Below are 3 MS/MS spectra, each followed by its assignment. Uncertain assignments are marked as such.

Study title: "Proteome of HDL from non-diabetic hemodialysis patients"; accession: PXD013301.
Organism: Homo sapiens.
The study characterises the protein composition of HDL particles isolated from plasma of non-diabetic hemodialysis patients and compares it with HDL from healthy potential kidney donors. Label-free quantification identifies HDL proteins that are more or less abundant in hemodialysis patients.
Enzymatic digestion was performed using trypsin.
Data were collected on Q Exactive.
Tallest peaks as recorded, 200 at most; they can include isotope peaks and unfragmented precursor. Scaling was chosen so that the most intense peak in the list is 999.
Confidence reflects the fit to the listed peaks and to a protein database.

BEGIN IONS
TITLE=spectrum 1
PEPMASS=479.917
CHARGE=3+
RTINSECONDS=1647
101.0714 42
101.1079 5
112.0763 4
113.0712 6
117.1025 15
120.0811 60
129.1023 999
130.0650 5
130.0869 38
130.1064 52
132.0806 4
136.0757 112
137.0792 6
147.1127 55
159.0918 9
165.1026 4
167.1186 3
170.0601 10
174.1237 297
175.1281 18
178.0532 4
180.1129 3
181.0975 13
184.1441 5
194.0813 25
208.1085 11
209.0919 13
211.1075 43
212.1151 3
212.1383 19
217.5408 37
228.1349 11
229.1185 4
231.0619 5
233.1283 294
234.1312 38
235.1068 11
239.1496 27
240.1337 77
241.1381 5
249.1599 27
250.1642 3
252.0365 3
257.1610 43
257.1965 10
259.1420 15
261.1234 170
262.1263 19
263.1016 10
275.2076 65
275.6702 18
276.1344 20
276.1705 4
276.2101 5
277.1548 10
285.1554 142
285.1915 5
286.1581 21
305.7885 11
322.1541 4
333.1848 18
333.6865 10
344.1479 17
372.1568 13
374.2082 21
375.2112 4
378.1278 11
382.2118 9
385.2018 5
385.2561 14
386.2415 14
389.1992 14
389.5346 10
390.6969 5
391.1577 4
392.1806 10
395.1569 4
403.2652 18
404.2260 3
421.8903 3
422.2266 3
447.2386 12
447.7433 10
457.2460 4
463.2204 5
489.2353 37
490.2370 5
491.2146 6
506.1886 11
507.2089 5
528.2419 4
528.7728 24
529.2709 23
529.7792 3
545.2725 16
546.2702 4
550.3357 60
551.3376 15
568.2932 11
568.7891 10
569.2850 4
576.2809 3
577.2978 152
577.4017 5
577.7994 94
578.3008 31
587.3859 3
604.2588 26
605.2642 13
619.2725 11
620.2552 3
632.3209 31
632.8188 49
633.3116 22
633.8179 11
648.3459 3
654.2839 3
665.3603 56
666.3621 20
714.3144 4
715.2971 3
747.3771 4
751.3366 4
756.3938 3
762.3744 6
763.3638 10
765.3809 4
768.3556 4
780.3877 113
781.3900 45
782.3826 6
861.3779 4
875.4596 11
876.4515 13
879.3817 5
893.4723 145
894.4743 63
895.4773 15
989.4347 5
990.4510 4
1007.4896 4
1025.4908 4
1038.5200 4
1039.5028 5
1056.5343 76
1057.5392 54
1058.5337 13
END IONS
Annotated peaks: 147.1127 (y1 +K), 275.2076 (y2 +K), 403.2652 (y3 +Q), 550.3357 (y4 +F), 275.6702 (y4++), 665.3603 (y5 +D), 333.1848 (y5++), 780.3877 (y6 +D), 390.6969 (y6++), 893.4723 (y7 +L), 447.2386 (y7++), 1056.5343 (y8 +Y), 528.7728 (y8++), 577.2978 (y9++ +P), 385.2018 (y9+++), 285.1554 (b2 +(+57.02)-VQ), 382.2118 (b3 +P), 545.2725 (b4 +Y), 130.0869 (y1-NH3), 257.1965 (y2-H2O), 385.2561 (y3-H2O), 386.2415 (y3-NH3), 762.3744 (y6-H2O), 763.3638 (y6-NH3), 875.4596 (y7-H2O), 876.4515 (y7-NH3), 1038.5200 (y8-H2O), 1039.5028 (y8-NH3), 568.2932 (y9-H2O++), 632.3209 (y10-H2O++), 632.8188 (y10-NH3++), 528.2419 (b4-NH3), 129.1023 (a1), 257.1610 (a2), 229.1185 (internal-LD), 231.0619 (internal-DD), 233.1283 (internal-PY-CO), 235.1068 (internal-DF-CO), 249.1599 (internal-YL-CO), 261.1234 (internal-PY), 263.1016 (internal-DF), 276.1344 (internal-FQ), 277.1548 (internal-YL), 344.1479 (internal-LDD), 374.2082 (internal-PYL), 378.1278 (internal-DDF), 392.1806 (internal-YLD), 404.2260 (internal-FQK), 489.2353 (internal-PYLD), 491.2146 (internal-LDDF), 506.1886 (internal-DDFQ), 507.2089 (internal-YLDD), 604.2588 (internal-PYLDD), 101.0714 (imm. Q), 101.1079 (imm. K), 120.0811 (imm. F), 136.0757 (imm. Y), 130.1064 (a1 isotope), 137.0792 (imm. Y isotope), 234.1312 (internal-PY-CO isotope), 250.1642 (internal-YL-CO isotope), 262.1263 (internal-PY isotope), 276.1705 (y4++ isotope), 286.1581 (b2 isotope), 333.6865 (y5++ isotope), 375.2112 (internal-PYL isotope), 447.7433 (y7++ isotope), 490.2370 (internal-PYLD isotope), 529.2709 (y8++ isotope), 551.3376 (y4 isotope), 577.7994 (y9++ isotope), 578.3008 (y9++ 2nd isotope), 605.2642 (internal-PYLDD isotope), 666.3621 (y5 isotope), 781.3900 (y6 isotope), 894.4743 (y7 isotope), 895.4773 (y7 2nd isotope), 1057.5392 (y8 isotope), 1058.5337 (y8 2nd isotope)
Sequence: (+57.02)-VQPYLDDFQKK (70%)

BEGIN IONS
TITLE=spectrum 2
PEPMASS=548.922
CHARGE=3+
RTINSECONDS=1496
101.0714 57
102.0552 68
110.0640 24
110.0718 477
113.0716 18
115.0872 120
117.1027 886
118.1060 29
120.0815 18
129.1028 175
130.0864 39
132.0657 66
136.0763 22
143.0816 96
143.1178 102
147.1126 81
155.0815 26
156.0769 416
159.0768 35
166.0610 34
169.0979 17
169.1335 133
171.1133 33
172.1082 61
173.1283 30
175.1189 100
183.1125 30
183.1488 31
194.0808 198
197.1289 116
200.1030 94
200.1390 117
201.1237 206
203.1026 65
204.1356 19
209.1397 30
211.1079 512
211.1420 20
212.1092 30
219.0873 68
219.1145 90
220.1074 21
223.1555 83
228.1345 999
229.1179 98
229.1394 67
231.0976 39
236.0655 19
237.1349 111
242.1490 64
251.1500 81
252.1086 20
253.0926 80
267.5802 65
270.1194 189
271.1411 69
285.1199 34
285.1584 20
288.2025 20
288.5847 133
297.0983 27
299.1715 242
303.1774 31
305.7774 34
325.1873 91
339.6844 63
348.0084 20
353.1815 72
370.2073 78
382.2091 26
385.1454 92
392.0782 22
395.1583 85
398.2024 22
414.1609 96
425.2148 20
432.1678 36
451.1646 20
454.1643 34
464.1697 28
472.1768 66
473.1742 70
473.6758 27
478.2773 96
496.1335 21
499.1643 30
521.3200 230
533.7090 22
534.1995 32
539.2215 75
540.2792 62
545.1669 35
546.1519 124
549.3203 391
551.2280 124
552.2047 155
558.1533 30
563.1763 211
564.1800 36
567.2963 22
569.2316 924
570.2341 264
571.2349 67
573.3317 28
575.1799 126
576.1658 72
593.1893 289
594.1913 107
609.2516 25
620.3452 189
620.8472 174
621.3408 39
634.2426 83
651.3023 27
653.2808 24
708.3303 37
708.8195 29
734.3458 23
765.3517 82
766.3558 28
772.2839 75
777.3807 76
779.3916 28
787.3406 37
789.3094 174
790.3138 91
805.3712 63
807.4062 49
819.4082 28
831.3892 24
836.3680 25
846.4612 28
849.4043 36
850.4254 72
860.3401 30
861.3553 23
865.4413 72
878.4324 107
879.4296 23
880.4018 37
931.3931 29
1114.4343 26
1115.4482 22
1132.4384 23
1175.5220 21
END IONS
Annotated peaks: none
Sequence: not identified

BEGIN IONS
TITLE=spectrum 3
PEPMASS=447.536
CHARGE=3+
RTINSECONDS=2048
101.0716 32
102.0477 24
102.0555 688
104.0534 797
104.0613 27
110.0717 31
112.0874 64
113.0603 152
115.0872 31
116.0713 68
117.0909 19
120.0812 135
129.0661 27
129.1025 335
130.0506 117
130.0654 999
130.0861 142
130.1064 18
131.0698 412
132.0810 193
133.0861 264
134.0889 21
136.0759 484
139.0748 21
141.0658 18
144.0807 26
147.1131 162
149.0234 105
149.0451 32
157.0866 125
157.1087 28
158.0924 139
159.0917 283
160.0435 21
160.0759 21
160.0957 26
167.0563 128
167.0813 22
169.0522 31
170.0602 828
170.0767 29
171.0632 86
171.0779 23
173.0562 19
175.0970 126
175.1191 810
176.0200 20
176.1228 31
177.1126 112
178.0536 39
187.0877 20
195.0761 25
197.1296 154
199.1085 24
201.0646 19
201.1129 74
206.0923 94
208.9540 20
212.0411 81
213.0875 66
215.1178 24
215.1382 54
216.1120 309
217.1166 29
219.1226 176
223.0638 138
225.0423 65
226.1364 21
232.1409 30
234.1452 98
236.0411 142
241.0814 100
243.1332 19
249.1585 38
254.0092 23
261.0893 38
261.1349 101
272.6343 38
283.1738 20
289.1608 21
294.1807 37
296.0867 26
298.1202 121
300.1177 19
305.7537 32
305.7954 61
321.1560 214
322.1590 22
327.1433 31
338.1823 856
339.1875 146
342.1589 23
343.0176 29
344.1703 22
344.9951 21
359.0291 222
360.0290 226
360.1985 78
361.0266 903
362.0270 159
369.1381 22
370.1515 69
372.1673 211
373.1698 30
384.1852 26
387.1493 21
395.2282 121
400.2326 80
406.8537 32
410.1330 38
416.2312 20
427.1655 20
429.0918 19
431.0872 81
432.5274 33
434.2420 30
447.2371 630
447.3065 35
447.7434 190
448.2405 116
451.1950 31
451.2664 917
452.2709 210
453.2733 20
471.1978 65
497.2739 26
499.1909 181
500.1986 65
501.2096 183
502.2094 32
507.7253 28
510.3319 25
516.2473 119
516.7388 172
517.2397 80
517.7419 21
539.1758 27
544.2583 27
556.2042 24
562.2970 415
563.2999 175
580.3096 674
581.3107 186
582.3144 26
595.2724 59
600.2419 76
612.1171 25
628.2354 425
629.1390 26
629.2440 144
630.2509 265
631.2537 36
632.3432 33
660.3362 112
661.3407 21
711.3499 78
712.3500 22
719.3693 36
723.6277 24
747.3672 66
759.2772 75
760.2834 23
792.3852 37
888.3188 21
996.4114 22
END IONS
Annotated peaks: 175.1191 (y1 +R), 338.1823 (y2 +Y), 451.2664 (y3 +L), 226.1364 (y3++), 580.3096 (y4 +E), 711.3499 (y5 +M), 372.1673 (b2 +(+57.02)-WQ), 501.2096 (b3 +E), 630.2509 (b4 +E), 157.1087 (y1-H2O), 158.0924 (y1-NH3), 321.1560 (y2-NH3), 434.2420 (y3-NH3), 562.2970 (y4-H2O), 216.1120 (a1), 344.1703 (a2), 369.1381 (internal-QEE-H2O), 387.1493 (internal-QEE), 101.0716 (imm. Q), 102.0555 (imm. E), 104.0534 (imm. M), 112.0874 (imm. R-NH3), 136.0759 (imm. Y), 159.0917 (imm. W), 160.0957 (imm. W isotope), 176.1228 (y1 isotope), 217.1166 (a1 isotope), 322.1590 (y2-NH3 isotope), 339.1875 (y2 isotope), 373.1698 (b2 isotope), 452.2709 (y3 isotope), 453.2733 (y3 2nd isotope), 502.2094 (b3 isotope), 563.2999 (y4-H2O isotope), 581.3107 (y4 isotope), 582.3144 (y4 2nd isotope), 631.2537 (b4 isotope), 712.3500 (y5 isotope)
Sequence: (+57.02)-WQEEMELYR (75%)